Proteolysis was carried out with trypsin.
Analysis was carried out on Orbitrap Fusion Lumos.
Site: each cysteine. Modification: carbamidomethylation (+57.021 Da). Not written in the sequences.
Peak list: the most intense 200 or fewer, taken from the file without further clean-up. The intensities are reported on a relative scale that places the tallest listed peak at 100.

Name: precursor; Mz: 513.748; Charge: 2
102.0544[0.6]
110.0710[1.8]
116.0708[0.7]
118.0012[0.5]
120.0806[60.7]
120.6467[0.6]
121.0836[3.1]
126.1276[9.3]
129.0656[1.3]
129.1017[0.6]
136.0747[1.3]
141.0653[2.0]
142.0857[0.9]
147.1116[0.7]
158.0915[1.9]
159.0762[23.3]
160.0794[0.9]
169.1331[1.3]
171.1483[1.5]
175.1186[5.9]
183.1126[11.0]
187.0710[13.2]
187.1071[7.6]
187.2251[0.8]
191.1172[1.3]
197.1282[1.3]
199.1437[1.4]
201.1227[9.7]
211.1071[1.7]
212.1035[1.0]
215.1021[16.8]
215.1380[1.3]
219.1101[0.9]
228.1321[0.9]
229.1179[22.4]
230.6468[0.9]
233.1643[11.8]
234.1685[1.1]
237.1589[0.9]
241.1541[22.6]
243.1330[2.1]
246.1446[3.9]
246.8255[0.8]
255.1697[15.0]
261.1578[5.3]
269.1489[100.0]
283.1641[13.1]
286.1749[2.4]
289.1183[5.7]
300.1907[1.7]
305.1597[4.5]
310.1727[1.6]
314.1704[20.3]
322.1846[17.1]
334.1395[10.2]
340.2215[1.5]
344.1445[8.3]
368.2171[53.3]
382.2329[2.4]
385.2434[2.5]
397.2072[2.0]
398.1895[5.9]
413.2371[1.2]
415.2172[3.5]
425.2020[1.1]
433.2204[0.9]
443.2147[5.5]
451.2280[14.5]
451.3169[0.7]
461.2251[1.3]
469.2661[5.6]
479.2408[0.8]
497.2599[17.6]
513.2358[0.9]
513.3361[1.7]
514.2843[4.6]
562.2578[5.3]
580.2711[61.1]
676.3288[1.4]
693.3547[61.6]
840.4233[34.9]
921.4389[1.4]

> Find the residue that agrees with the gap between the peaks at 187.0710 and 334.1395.
Between the peaks lies a gap of 147.0685, matching phenylalanine (F), for which the residue mass is 147.0684.

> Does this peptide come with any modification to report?
No, none to report.

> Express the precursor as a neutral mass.
By the relation M = (m/z − 1.00728) × 2, M is 1025.481 Da.

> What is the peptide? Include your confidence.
{"DAFLEEFR": "99%"}

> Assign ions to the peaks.
imm E	102.0544
imm F	120.0806
imm F M+1	121.0836
y1-NH3	158.0915
a2	159.0762
a2 M+1	160.0794
y1	175.1186
b2	187.0710
AF-CO internal	191.1172
LE-CO internal	215.1380
AF internal	219.1101
FL-CO internal	233.1643
FL-CO internal M+1	234.1685
LE internal	243.1330
FL internal	261.1578
y2-NH3	305.1597
y2	322.1846
b3	334.1395
y3-H2O	433.2204
y3	451.2280
y4-H2O	562.2578
y4	580.2711
y5-NH3	676.3288
y5	693.3547
y6	840.4233

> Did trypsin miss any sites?
No.

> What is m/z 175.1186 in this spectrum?
m/z 175.1186 is y1: the last residue (R), charge 1+.

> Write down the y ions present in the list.
y1, y2, y3, y4, y5 and y6.